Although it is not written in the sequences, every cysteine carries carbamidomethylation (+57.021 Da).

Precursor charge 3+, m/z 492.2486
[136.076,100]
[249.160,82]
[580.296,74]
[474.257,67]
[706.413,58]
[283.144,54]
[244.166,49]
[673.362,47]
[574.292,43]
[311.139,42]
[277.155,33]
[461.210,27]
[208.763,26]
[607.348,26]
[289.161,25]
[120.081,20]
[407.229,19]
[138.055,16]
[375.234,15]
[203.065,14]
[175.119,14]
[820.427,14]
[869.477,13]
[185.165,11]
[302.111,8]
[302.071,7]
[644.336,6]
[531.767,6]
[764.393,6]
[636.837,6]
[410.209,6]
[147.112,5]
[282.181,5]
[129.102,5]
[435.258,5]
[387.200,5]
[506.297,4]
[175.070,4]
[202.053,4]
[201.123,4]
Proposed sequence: SDIPDFRPGDTVR
Match probability: 99%
Runners-up: -
Modifications: none | Formula: C63H99N19O22 | Calculated monoisotopic mass: 1473.7212 Da | Explained intensity: 24% | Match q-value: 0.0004 | Source protein: Large ribosomal subunit protein bL19 (rplS, A0A3Q8CT32) | Residues: 15-27 | Observed mass: 1473.724 Da | Stretches of unproven order: S1-D2, F6-R7, P8-D10, T11-V12
Peaks accounted for: 120.081 (imm F), 175.070 (a2), 175.119 (y1), 203.065 (b2), 375.234 (y3), 387.200 (y10+++), 474.257 (y8++), 531.767 (y9++), 580.296 (y10++), 636.837 (y11++), 644.336 (y6)
Further peaks fit a co-eluting peptide: LYVTVYPK [z=2] - 147.112 (y1), 244.166 (y2), 277.155 (b2), 407.229 (y3), 506.297 (y4), 607.348 (y5), 706.413 (y6), 869.477 (y7)

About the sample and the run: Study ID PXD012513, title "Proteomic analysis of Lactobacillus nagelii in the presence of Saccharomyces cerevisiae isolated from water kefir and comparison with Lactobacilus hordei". Recorded for this sample: organism: Liquorilactobacillus hordei; strain: TMW 1.1822; material: whole culture cells; treatment: none (single culture); time: 10 hour; medium: water kefir medium. Peptides were produced with trypsin as the protease. Instrument: Q Exactive HF, HCD.